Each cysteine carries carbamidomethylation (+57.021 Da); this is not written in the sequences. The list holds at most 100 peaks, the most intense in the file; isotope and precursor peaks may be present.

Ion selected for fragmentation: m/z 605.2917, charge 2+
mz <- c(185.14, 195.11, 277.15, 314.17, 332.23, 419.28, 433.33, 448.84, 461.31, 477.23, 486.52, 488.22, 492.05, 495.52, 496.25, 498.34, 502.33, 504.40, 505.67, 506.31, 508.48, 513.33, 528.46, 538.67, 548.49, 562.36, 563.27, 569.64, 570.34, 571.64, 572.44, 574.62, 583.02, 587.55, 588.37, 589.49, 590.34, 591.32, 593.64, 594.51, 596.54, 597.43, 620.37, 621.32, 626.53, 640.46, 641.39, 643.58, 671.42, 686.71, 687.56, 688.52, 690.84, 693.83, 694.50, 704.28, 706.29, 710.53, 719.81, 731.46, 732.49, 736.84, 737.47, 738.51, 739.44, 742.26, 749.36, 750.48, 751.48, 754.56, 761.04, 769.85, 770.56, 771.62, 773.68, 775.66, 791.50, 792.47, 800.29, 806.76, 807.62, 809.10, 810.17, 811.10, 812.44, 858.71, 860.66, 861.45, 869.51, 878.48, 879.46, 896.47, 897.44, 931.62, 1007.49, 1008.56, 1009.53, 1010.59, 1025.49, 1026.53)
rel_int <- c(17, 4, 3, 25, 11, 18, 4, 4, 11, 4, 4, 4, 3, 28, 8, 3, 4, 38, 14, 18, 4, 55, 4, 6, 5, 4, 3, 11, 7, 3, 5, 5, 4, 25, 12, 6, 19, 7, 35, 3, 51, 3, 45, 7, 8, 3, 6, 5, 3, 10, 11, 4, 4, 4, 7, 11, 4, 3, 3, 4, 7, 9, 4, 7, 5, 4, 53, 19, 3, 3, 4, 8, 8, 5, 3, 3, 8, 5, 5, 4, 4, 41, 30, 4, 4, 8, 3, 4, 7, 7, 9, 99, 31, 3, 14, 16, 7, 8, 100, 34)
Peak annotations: 185.14 = y1 or b2; 314.17 = b3; 332.23 = y2; 419.28 = y3; 433.33 = a4; 461.31 = b4; 506.31 = y4; 513.33 = y8(2+); 562.36 = a5; 590.34 = b5; 591.32 = b5 isotope; 596.54 = prec-H2O(2+); 620.37 = y5; 621.32 = y5 isotope; 704.28 = b6; 731.46 = y6-H2O; 749.36 = y6; 750.48 = y6 isotope; 791.50 = b7; 792.47 = b7 isotope; 861.45 = b8-NH3; 879.46 = y7-NH3; 896.47 = y7; 897.44 = y7 isotope; 1007.49 = b9-H2O or y8-H2O; 1008.56 = b9-NH3 or y8-NH3; 1025.49 = y8; 1026.53 = y8 isotope
Likeliest peptide: AIEFENSSFR(+10.01) - 0.99
Formula: C47[13C]6H78N10[15N]4O18
Theoretical neutral mass: 1208.5701 Da
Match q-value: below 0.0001
Order not shown by the fragments: A1-I2, F9-R10

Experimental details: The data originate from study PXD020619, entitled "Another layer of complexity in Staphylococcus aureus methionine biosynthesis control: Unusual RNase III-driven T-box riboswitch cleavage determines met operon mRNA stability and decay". The sample analysed here came from Staphylococcus aureus subsp. aureus str. Newman. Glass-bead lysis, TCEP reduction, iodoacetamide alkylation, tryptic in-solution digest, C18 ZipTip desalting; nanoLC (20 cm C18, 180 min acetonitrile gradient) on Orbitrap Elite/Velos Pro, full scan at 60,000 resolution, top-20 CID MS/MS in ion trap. Peptides were generated by digestion with trypsin. Fragment ions were generated by CID. Fragments were measured at unit resolution, so match them within 0.5 m/z.